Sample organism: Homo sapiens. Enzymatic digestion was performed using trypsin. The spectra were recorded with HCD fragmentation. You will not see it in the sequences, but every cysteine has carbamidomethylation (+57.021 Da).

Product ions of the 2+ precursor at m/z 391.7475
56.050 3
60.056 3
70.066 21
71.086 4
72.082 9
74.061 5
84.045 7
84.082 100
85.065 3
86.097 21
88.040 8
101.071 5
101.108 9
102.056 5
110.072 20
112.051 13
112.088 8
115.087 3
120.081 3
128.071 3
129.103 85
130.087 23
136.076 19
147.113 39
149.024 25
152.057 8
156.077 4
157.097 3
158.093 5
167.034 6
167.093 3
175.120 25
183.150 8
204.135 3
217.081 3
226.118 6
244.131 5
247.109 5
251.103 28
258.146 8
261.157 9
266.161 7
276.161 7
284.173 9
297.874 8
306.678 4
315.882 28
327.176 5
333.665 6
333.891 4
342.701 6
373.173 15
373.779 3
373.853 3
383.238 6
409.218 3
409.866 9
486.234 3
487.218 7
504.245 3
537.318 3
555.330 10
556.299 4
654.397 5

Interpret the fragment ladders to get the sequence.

The precursor is at m/z 391.7475, its charge is 2+, and its neutral mass is 781.480 Da.

From the C-terminus, the y series, with water plus one proton (19.018) as its origin:
y1 147.113: +128.095 = K
y2 284.173: +137.060 = H
y3 383.238: +99.065 = V
y5 555.330: +172.092 = possibly A + T (order not shown)
y6 654.397: +99.067 = V
Delta (MH+ - last y): 128.09 = K

Partial sequence: KV<gap 172.092>VHK.

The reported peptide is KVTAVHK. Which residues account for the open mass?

172.092: TA, 172.085 by calculation
The peptide's calculated mass is 781.481 Da.

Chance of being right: 98%
Peak labels:
72.082: V immonium
74.061: T immonium
84.082: K-NH3 immonium
101.108: a1+
110.072: H immonium
129.103: y1-H2O+
130.087: y1-NH3+
147.113: y1+
266.161: y2-H2O+
284.173: y2+
383.238: y3+
537.318: y5-H2O+
555.330: y5+
654.397: y6+